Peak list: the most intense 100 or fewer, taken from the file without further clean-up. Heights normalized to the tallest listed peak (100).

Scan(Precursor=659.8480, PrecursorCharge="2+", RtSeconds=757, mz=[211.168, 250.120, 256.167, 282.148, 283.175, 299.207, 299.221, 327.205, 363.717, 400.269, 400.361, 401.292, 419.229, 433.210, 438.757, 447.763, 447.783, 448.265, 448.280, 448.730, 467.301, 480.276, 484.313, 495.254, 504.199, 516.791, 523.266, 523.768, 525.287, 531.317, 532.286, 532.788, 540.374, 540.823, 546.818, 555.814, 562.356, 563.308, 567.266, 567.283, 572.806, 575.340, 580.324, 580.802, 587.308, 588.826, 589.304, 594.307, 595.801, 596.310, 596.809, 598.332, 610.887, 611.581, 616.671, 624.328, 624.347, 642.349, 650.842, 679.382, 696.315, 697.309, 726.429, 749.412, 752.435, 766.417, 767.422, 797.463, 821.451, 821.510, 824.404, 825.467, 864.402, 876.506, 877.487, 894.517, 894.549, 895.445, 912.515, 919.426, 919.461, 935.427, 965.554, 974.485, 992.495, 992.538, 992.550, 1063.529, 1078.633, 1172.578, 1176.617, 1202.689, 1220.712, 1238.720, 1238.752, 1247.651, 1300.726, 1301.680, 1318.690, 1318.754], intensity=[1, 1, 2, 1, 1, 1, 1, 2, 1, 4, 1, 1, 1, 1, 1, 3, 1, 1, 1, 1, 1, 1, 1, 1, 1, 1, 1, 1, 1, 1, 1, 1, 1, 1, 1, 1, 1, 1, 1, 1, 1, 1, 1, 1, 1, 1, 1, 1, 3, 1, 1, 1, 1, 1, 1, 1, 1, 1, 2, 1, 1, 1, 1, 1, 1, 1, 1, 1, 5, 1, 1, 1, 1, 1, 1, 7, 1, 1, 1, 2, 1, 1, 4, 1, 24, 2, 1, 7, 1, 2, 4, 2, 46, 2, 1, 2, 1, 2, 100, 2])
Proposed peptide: AALAPAKES[Phospho]PRK
Posterior probability: 99%
Elemental formula: C54H96N17O19P
Theoretical neutral mass: 1317.6806 Da
Matched intensity: 70%
Residues the ladder does not order: P10-R11
Assignments: 256.167 b3; 299.207 a4; 327.205 b4; 363.717 y6-98^2; 400.269 y3; 447.763 y8-98^2; 448.265 y8-98^2 13C; 523.266 y9-18^2; 523.768 y9-18^2 13C; 567.266 y4; 575.340 y11-98^2; 598.332 y5-98; 624.328 y11^2; 650.842 prec-18^2; 696.315 y5; 726.429 y6-98; 752.435 b8; 797.463 y7-98; 821.451 b9-98; 824.404 y6; 894.517 y8-98; 895.445 y7; 919.426 b9; 965.554 y9-98; 974.485 y8-18; 992.495 y8; 1063.529 y9; 1078.633 y10-98; 1172.578 b11; 1176.617 y10; 1247.651 y11; 1318.690 prec

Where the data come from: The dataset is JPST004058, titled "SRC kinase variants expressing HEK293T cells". The biological source of the sample is Homo sapiens. Sample details: strain: HEK293T; material: cell lysate; extract: TiO2 phosphopeptide enrichment. The proteins underwent trypsin digestion.